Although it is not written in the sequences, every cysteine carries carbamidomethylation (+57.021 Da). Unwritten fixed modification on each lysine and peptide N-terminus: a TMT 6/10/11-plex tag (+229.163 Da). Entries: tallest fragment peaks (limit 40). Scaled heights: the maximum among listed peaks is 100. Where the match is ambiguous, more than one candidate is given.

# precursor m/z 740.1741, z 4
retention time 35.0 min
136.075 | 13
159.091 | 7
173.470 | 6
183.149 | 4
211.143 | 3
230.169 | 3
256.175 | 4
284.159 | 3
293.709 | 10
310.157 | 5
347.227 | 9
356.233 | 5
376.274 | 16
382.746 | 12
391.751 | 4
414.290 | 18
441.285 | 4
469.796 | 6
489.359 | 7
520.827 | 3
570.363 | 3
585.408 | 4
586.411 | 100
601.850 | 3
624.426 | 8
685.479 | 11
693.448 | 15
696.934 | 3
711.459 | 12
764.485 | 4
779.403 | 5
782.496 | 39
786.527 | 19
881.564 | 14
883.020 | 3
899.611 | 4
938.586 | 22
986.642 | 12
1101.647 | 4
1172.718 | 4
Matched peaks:
y1 376.27
y2 489.36
y3 586.41
y3++ 293.71
y4 685.48
y5 786.53
y6 899.61
y7 986.64
y8 1172.72
b2 414.29
b4 624.43
b5 711.46
b6 782.50
b7 881.56
b8 938.59
b9 1101.65
b5-H2O 693.45
b6-H2O 764.49
int(IP-CO) 183.15
int(IP) 211.14
imm(Y) 136.08
imm(W) 159.09
whole tag 230.17
Best hit: AIPLSAVGYTGDSNPLWSITVPLK, almost certain
Elemental formula: C132[13C]8H223N29[15N]2O38 | Monoisotopic mass: 2956.6679 Da | Precursor error: -0.2 ppm | Share of listed intensity explained: 81% | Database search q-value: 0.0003 | Protein match: Glucoamylase (CTHT_0002240, G0RZA2) | Position in protein: 598-621 | Precursor neutral mass: 2956.667 Da

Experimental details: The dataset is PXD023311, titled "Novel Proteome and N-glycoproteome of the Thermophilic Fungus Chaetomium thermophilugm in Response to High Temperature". The origin of the sample is Thermochaetoides thermophila. The sample: strain: CGMCC 3.17990; material: mycelium; medium: CCM medium; time: 3 days growth; temperature: 30, 50 and 55 °C mixed in one TMT set; fraction: 11. Digestion enzyme: trypsin. Fragment spectra were generated by HCD and measured on Q Exactive Plus.